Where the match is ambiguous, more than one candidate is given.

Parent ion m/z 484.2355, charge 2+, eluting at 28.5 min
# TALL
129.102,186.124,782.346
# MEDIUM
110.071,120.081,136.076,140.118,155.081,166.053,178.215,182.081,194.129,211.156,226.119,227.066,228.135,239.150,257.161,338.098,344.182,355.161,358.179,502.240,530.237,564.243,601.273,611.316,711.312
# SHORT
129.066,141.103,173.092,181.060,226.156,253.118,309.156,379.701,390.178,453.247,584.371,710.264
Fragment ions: 110.071 = Imm-H | 120.081 = Imm-F | 136.076 = Imm-Y | 182.081 = y1 | 186.124 = b2 | 239.150 = b3-H2O | 253.118 = y2 | 257.161 = b3 | 358.179 = b7++ | 390.178 = y3 | 564.243 = y5 | 711.312 = y6 | 782.346 = y7
Match: GKAFSSHAY
Chance of being right: 99%
Molecular formula: C44H62N12O13; Monoisotopic mass: 966.4559 Da; Precursor mass error: +0.5 ppm; Share of listed intensity explained: 40%; Backbone bonds with an ion: 6 of 8; Source protein: Zinc finger protein 74 (ZNF74, Q16587); Observed mass: 966.456 Da; Residues whose order the peaks leave open: G1-K2

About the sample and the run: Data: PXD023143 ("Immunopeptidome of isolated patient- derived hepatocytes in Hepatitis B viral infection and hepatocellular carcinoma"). This one is from Homo sapiens. Sample conditions: extract: HLA-I bound peptides (immunoprecipitation). Take into account that no protease digestion was applied to these peptides. Peptides were fragmented with HCD and the spectra were recorded on Orbitrap Fusion Lumos.